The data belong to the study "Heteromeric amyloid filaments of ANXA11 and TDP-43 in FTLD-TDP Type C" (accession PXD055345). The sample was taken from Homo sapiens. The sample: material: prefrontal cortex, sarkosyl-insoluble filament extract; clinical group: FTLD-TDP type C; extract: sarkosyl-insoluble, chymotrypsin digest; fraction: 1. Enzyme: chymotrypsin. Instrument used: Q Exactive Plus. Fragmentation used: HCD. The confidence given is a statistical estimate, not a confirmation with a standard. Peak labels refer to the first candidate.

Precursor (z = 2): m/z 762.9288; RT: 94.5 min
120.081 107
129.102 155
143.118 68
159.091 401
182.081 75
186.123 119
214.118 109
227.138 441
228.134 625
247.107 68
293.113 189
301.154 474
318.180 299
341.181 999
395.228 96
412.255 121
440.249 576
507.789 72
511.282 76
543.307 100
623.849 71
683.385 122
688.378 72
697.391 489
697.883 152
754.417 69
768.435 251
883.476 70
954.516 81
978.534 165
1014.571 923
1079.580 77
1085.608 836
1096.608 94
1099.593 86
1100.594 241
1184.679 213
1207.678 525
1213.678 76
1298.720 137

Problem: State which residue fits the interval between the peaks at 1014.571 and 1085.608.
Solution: Gap: 71.037 | Match: alanine (A) | Residue mass: 71.037

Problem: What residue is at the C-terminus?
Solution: The residue is leucine or isoleucine (L/I).

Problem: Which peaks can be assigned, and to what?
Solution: b3 (341.181) | y8 (1014.571) | y9 (1085.608) | int LN (228.134) | b4 (440.249) | b11 (1207.678) | b2 (227.138) | immonium W (159.091) | y2 (318.180) | y10 (1184.679) | b9 (978.534) | y11 (1298.720) | a4 (412.255) | int NV-28 (186.123) | int NV (214.118) | y9^2 (543.307) | b10 (1079.580) | b5 (511.282) | y8^2 (507.789) | b12-18^2 (688.378) | prec-17^2 (754.417)

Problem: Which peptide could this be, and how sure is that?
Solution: [Acetyl]-ALNVAPVRDTKWL
Conf.: 0.99

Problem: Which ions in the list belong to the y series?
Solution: y2, y8, y9, y10 and y11.

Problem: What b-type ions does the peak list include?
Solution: b2, b3, b4, b5, b9, b10 and b11.

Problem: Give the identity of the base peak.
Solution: That peak, m/z 341.181, is b3: the first 3 residues (ALN), charge 1+.

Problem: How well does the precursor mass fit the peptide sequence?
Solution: Referenced to the computed m/z of 762.9303, the error is -1.9 ppm.